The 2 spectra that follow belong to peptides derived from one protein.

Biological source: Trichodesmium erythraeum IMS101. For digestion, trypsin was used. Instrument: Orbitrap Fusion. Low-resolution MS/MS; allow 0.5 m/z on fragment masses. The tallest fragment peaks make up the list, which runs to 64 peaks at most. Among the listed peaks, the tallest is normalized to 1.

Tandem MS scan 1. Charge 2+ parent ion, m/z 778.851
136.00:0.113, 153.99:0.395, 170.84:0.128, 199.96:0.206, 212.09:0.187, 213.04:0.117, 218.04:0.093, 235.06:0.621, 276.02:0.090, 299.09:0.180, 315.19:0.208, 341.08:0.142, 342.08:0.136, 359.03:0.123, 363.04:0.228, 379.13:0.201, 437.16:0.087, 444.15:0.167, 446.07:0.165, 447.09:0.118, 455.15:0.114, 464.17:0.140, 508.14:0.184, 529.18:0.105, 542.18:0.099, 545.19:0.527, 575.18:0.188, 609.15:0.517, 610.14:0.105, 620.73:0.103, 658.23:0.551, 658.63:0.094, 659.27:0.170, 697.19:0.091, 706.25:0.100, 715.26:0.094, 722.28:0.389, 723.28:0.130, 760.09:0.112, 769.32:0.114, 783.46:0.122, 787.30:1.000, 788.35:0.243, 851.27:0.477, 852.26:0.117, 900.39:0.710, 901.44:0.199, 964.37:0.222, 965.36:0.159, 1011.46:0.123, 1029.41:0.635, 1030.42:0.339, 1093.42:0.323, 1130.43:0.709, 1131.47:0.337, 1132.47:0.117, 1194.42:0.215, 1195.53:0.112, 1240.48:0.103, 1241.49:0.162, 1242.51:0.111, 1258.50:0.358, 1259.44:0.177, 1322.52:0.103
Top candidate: SM[Oxidation]QTELEITEGM[Oxidation]R
ID confidence: almost certain, 99%
Fragment assignments: b2 235.06, b3 363.04, y3 379.13, b4-H2O 446.07, b4 464.17, y4 508.14, b5-H2O 575.18, y5 609.15, y5 isotope 610.14, b6 706.25, y6 722.28, y6 isotope 723.28, y7 851.27, y7 isotope 852.26, y8 964.37, y8 isotope 965.36, y9 1093.42, y10 1194.42, y10 isotope 1195.53, y11 1322.52

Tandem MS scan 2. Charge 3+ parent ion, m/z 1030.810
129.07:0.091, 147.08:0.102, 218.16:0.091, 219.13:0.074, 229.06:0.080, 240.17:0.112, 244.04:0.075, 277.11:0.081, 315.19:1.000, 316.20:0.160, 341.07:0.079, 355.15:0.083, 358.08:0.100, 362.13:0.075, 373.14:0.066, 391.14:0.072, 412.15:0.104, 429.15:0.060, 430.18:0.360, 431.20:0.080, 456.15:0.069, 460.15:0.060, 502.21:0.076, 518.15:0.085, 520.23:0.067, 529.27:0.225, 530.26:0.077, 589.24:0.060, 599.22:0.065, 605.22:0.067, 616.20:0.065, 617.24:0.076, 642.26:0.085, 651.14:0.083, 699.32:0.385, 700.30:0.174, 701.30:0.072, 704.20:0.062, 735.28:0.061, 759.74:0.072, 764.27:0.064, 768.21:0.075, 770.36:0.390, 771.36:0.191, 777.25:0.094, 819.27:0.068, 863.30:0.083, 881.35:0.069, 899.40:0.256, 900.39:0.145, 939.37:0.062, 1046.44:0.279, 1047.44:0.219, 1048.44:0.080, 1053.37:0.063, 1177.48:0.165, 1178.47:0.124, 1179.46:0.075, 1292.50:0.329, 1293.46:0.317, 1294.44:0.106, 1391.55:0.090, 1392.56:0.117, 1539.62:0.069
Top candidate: EKDFNTGFNAANNEFVDMFEAGIVDPAK
ID confidence: almost certain, 99%
Fragment assignments: y1-H2O 129.07, y1 147.08, y2 218.16, y3 315.19, b3-H2O 355.15, b3 373.14, y4-H2O 412.15, y4 430.18, y4 isotope 431.20, b4-H2O 502.21, b4 520.23, y5 529.27, y5 isotope 530.26, b5-H2O 616.20, b5-NH3 617.24, y6 642.26, y7 699.32, y7 isotope 700.30, b6 735.28, a7 764.27, y8 770.36, y8 isotope 771.36, b14++ 777.25, y9-H2O 881.35, y9 899.40, y9 isotope 900.39, b8 939.37, y10 1046.44, y10 isotope 1047.44, b9 1053.37, y11 1177.48, y12 1292.50, y12 isotope 1293.46, y13 1391.55

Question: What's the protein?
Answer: Chaperonin GroEL 2 (groEL2, Q10WQ4).

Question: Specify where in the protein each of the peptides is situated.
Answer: SMQTELEITEGMR (181-193), EKDFNTGFNAANNEFVDMFEAGIVDPAK (471-498).

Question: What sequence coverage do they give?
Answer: They cover 41 of 544 residues (8%).